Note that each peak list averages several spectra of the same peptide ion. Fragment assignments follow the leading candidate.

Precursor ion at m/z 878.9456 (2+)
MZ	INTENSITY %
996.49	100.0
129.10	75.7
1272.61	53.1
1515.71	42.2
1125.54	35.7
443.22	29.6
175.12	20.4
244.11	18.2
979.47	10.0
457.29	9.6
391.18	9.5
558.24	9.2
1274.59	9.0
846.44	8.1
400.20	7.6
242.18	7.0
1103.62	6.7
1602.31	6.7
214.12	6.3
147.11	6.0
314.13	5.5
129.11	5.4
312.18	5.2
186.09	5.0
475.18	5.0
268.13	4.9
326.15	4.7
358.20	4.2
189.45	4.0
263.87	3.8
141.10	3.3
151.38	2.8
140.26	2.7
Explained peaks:
  175.12 y1
  312.18 y2
  443.22 y3
  558.24 y4
  996.49 y8
  1125.54 y9
  1272.61 y10
  1515.71 y12
  242.18 b2
  979.47 y8-NH3
  244.11 internal GW
  391.18 internal GWF
  475.18 internal VEDM
  129.11 imm R
Leading candidate: LKGWFEPIVEDMHR - high, 99%
PTMs: none; Monoisotopic mass: 1755.8767 Da; Backbone bonds with an ion: 8 of 13; Residues the ladder does not order: L1-K2, G3-W4, P7-E10

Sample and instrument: Sample source (organism): Mus musculus. Fragmentation: HCD.